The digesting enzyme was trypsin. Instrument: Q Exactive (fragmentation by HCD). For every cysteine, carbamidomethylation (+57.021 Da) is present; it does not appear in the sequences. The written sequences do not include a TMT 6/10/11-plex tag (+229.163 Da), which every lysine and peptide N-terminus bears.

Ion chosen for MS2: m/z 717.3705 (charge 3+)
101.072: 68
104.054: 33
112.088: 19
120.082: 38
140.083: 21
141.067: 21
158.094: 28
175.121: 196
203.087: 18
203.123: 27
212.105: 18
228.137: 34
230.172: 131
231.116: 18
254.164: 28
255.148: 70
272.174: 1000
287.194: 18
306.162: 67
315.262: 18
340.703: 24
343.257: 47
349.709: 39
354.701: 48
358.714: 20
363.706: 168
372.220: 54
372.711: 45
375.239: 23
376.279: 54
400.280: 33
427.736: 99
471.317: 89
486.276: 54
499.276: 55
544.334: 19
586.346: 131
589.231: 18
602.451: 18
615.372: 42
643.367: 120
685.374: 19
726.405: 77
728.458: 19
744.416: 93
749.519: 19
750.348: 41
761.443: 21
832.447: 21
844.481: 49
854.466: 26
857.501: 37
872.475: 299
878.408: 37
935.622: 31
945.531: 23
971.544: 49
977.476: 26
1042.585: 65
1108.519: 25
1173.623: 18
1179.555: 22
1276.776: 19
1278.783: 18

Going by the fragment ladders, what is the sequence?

The 3+ precursor at m/z 717.3705 corresponds to a neutral mass of 2149.090 Da.

y-ion ladder, read starting at the C-terminus, from H2O plus a proton (19.018):
y1 175.121: +156.103 = R
y2 272.174: +97.053 = P
y? 750.348: +478.174 = a stretch that the mass alone does not identify
y? 878.408: +128.060 = Q
y? 977.476: +99.068 = V
y? 1108.519: +131.043 = M
y? 1179.555: +71.036 = A
Intact peptide (MH+) less the final y ion: 970.54 = a stretch that the mass alone does not identify

b series | from N-terminus | start H+ (1.007):
b1 343.257: +342.250 = L/I with the terminal +229.16
b2 400.280: +57.023 = G
b3 471.317: +71.037 = A
b4 586.346: +115.029 = D
b5 643.367: +57.021 = G
b6 744.416: +101.049 = T
b7 872.475: +128.059 = Q
b8 971.544: +99.069 = V
b9 1042.585: +71.041 = A
b10 1173.623: +131.038 = M

These singly charged ions give only part of the sequence: LGADGTQVAMVQ[478.174 Da]PR. L = Leu or Ile.

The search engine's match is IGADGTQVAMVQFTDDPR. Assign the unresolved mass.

478.174 Da is FTDD, whose residues add up to 478.170.
The peptide's calculated mass is 2149.068 Da.

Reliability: 99%
Labelled peaks: Imm-Q = 101.072, Imm-M = 104.054, Imm-R-NH3 = 112.088, Imm-F = 120.082, y1-NH3 = 158.094, y1 = 175.121, int AM = 203.087, int MV-CO = 203.123, int QV = 228.137, intact tag = 230.172, int MV = 231.116, y2-H2O = 254.164, y2-NH3 = 255.148, y2 = 272.174, a1 = 315.262, b1 = 343.257, b2 = 400.280, b3 = 471.317, b4 = 586.346, a5 = 615.372, b5 = 643.367, b6-H2O = 726.405, b6 = 744.416, y6 = 750.348, a7 = 844.481, b7-H2O = 854.466, b7 = 872.475, y7 = 878.408, b8 = 971.544, y8 = 977.476, b9 = 1042.585, y9 = 1108.519, b10 = 1173.623, y10 = 1179.555